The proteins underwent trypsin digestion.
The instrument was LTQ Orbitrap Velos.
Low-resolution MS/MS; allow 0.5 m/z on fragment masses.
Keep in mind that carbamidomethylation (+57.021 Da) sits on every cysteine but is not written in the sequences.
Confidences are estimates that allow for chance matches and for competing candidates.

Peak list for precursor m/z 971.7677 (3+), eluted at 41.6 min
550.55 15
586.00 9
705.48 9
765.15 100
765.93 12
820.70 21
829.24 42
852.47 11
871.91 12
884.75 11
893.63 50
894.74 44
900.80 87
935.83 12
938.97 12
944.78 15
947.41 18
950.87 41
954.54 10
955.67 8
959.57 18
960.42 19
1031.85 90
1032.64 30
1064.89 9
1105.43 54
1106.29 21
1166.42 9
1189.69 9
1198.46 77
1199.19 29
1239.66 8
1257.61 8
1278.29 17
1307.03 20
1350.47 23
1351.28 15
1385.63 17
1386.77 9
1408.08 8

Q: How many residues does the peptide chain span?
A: The peptide has 23 residues.

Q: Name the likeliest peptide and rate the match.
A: VDSGCWM[+15.9949]LYEQPNFAGCQYFLRR 0.99

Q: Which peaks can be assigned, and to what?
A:
  550.55 y8++
  586.00 y9++
  765.15 y12++
  829.24 y13++
  852.47 b7 or y19+++
  893.63 y14++
  900.80 y21+++
  938.97 y22+++
  947.41 b8-H2O
  1031.85 y16++
  1105.43 y17++
  1198.46 y18++
  1257.61 b10
  1278.29 y19++
  1307.03 y20++
  1350.47 y21++
  1385.63 b11
  1386.77 b11 isotope
  1408.08 y22++

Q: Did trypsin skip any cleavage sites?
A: Total missed: 1 (after R22).